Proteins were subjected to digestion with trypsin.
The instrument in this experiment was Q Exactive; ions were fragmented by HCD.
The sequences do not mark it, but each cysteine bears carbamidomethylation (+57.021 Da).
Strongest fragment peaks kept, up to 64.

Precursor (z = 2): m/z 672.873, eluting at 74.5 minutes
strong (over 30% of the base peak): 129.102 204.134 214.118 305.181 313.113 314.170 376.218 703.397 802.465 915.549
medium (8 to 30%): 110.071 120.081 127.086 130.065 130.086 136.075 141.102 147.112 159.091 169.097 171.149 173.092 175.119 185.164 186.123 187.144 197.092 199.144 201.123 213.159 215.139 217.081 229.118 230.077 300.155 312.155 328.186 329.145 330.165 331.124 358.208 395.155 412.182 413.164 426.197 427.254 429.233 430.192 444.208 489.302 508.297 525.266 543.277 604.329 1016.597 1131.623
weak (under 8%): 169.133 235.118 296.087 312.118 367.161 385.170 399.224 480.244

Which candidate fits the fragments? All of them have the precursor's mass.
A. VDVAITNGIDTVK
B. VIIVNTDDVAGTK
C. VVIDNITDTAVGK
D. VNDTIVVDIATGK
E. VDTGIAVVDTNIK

Answer: D

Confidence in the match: 99%
Matched peaks: 802.465 [y8] | 214.118 [b2] | 703.397 [y7] | 305.181 [y3] | 376.218 [y4] | 314.170 [internal VVD] | 129.102 [y1-H2O] | 313.113 [internal NDT-H2O] | 915.549 [y9] | 204.134 [y2] | 329.145 [b3] | 230.077 [internal ND] | 604.329 [y6] | 1131.623 [y11] | 201.123 [internal DI-CO] | 187.144 [internal TI-CO] | 147.112 [y1] | 412.182 [b4-H2O] | 197.092 [b2-NH3] | 430.192 [b4] | 312.155 [internal DTI-H2O] | 217.081 [internal DT] | 1016.597 [y10] | 186.123 [a2] | 489.302 [y5] | 215.139 [internal TI] | 185.164 [internal IV-CO] | 130.086 [y1-NH3] | 229.118 [internal DI] | 543.277 [b5] | 413.164 [b4-NH3] | 171.149 [internal VV-CO] | 331.124 [internal NDT] | 213.159 [internal IV] | 199.144 [internal VV] | 300.155 [internal DIA] | 525.266 [b5-H2O] | 328.186 [internal VDI] | 330.165 [internal DTI] | 358.208 [y4-H2O] | 429.233 [internal DTIV] | 173.092 [internal AT] | 444.208 [internal NDTI] | 427.254 [internal IVVD] | 399.224 [internal VDIA] | 312.118 [b3-NH3]